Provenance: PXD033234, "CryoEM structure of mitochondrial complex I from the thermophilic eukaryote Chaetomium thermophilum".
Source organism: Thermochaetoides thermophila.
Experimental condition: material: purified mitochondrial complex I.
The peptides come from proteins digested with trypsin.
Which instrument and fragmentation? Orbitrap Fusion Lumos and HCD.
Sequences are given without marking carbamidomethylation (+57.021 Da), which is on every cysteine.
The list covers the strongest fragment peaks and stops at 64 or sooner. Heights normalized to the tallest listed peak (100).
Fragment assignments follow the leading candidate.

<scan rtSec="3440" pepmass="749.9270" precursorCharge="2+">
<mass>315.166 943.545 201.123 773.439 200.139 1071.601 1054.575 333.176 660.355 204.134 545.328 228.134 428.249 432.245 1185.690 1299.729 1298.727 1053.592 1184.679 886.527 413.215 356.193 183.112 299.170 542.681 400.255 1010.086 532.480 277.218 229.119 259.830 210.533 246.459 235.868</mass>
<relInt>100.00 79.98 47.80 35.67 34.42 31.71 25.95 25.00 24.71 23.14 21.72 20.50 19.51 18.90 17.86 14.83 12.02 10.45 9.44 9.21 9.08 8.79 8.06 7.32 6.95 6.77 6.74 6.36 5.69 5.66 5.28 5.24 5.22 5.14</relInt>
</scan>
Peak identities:
y2+ +GK	204.134
y3+ +E	333.176
y4+ +V	432.245
y5+ +L	545.328
y6+ +D	660.355
y7+ +L	773.439
y8+ +I	886.527
y9+ +G	943.545
y10+ +Q	1071.601
y11+ +L	1184.679
y12+ +N	1298.727
b2+ +SI	201.123
b3+ +N	315.166
b4+ +L	428.249
y10-H2O+	1053.592
y10-NH3+	1054.575
b2-H2O+	183.112
a4+	400.255
internal IN-CO	200.139
internal IN	228.134
internal LD	229.119
internal LQG	299.170
internal NLQ	356.193
internal NLQG	413.215
y12+ 13C	1299.729
Peptide matches: {"SINLQGILDLVEGK": 0.99}
Molecular formula: C66H115N17O22
Theoretical neutral mass: 1497.8403 Da
From protein: Citrate synthase (CTHT_0010810, G0S0Q0)
Position in protein: 460-473
Precursor neutral mass: 1497.839 Da
Residues whose order the peaks leave open: S1-I2, G13-K14